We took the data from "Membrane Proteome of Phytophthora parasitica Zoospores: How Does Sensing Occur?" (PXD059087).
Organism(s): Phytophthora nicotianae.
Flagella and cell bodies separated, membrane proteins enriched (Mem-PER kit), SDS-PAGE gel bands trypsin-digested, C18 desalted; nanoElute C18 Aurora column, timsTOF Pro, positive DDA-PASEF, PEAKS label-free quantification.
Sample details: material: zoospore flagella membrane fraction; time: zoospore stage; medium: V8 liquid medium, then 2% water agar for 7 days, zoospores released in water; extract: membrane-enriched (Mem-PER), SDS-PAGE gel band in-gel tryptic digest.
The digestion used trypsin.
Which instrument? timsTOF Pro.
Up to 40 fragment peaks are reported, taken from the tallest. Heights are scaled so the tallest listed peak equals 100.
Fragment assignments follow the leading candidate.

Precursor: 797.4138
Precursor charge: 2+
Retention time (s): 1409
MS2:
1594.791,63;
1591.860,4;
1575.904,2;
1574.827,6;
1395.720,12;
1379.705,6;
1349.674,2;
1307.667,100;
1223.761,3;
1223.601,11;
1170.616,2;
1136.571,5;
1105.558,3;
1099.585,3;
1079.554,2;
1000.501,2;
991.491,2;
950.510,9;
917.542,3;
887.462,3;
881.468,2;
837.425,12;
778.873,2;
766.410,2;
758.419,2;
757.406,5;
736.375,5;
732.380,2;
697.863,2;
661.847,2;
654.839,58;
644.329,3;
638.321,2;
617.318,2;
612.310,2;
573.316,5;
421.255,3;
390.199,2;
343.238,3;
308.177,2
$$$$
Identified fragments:
ion	m/z
y5	573.316
y6	736.375
y7	837.425
y8	950.510
y9	1079.554
y10	1136.571
y11	1223.601
y11^2	612.310
y12^2	661.847
y13	1379.705
b7	644.329
b8	757.406
Candidate: TIGVSGEITYNGVQR (99%)
Molecular formula: C68H112N20O24; Precursor mass error: -1.7 ppm; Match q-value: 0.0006; Measured neutral mass: 1592.813 Da; Residues the ladder does not order: T1-I2, N11-R15